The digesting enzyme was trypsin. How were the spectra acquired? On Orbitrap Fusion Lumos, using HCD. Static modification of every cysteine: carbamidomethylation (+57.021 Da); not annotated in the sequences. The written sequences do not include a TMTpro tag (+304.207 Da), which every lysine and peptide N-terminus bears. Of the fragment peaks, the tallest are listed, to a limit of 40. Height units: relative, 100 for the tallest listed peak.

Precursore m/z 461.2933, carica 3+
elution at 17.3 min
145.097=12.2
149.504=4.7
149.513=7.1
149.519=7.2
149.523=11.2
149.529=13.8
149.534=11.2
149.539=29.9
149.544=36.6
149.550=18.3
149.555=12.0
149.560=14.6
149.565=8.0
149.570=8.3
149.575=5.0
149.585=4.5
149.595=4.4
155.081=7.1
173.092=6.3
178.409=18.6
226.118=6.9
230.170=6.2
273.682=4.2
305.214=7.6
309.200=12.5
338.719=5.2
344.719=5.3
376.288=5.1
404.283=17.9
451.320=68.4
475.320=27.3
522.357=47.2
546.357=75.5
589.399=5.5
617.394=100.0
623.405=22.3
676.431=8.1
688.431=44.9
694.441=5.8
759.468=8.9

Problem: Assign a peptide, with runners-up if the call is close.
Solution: VAAAAATAK
P(correct): 0.99

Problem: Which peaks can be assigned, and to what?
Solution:
145.097 → internal AT-CO
155.081 → internal AT-H2O
173.092 → internal AT
305.214 → intact tag
338.719 → y_4-H2O++
376.288 → a_1+
404.283 → b_1+
451.320 → y_1+
475.320 → b_2+
522.357 → y_2+
546.357 → b_3+
589.399 → a_4+
617.394 → b_4+
623.405 → y_3+
676.431 → y_4-H2O+
688.431 → b_5+
694.441 → y_4+
759.468 → b_6+

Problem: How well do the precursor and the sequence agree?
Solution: theoretical_mz=461.2935; error=-0.4 ppm.

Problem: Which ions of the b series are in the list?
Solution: b1, b2, b3, b4, b5 and b6.

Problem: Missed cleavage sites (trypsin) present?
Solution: No, none.

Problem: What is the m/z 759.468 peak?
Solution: The annotation at m/z 759.468 is b_6+, which stands for the first 6 residues (VAAAAA), charge 1+.